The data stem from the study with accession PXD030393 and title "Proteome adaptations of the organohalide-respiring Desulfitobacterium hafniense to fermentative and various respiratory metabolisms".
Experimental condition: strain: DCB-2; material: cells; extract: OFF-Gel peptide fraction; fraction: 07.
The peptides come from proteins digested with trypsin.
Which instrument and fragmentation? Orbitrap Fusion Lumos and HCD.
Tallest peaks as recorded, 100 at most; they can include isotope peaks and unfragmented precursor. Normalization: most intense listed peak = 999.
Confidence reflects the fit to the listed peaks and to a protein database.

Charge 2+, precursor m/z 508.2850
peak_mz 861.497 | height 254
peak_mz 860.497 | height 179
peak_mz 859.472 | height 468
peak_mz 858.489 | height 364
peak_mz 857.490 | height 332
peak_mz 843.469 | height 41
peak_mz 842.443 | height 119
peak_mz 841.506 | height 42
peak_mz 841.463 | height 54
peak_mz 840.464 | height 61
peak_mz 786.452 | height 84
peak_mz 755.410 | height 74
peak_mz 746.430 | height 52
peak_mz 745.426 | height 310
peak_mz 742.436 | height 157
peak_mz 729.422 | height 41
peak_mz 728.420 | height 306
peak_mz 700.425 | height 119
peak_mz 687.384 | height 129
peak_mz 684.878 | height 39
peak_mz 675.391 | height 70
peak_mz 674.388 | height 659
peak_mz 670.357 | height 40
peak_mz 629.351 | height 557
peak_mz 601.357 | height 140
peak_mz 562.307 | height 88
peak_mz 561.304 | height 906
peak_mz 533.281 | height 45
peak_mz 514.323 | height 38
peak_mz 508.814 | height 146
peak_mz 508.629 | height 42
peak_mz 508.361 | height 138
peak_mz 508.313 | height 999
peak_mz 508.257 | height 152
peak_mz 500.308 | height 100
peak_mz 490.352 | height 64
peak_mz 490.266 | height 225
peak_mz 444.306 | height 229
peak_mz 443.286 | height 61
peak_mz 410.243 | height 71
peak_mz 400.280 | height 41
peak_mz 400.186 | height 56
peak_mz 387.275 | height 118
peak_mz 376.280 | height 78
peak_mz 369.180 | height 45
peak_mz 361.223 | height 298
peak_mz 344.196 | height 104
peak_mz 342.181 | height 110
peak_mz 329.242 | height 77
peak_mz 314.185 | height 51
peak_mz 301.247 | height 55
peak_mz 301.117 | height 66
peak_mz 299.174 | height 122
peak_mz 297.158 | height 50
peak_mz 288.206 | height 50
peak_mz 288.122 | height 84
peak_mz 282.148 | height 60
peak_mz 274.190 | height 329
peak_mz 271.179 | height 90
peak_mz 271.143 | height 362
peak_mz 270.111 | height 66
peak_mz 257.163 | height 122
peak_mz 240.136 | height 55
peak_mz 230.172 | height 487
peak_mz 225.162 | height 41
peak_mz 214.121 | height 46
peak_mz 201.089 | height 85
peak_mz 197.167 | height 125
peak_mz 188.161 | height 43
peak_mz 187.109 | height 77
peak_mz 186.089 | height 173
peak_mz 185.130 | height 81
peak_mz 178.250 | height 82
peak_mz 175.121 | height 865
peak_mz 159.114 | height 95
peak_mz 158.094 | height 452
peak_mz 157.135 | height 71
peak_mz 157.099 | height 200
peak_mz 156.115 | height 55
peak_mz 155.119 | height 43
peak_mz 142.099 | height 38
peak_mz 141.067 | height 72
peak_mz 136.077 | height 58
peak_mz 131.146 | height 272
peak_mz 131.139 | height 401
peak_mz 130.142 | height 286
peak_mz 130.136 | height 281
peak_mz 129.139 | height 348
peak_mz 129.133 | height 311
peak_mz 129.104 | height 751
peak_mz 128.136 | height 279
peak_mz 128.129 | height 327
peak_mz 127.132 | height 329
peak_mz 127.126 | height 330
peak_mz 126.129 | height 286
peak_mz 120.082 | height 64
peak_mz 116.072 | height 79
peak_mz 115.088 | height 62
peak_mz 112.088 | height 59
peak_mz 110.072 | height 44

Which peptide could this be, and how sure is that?
GVNALAESVR, probability 0.99

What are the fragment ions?
112.09 imm R-NH3; 126.13 reporter; 127.13 reporter; 127.13 reporter; 128.13 reporter; 128.14 reporter; 129.13 reporter; 129.14 reporter; 130.14 reporter; 130.14 reporter; 131.14 reporter; 131.15 reporter; 157.10 b(2); 157.14 int(AL-CO); 158.09 y(1)-NH3; 159.11 int(SV-CO); 175.12 y(1); 185.13 int(AL); 186.09 int(NA); 187.11 int(SV); 201.09 int(AE); 214.12 int(VN); 257.16 y(2)-NH3; 270.11 int(AES-H2O); 271.14 b(3); 274.19 y(2); 288.12 int(AES); 299.17 int(NAL); 314.19 a(4); 342.18 b(4); 344.20 y(3)-NH3; 361.22 y(3); 490.27 y(4); 561.30 y(5); 562.31 y(5) 13C; 674.39 y(6); 675.39 y(6) 13C; 745.43 y(7); 746.43 y(7) 13C; 842.44 y(8)-NH3; 859.47 y(8)

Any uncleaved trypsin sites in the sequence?
No missed cleavages.

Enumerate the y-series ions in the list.
y1, y2, y3, y4, y5, y6, y7 and y8.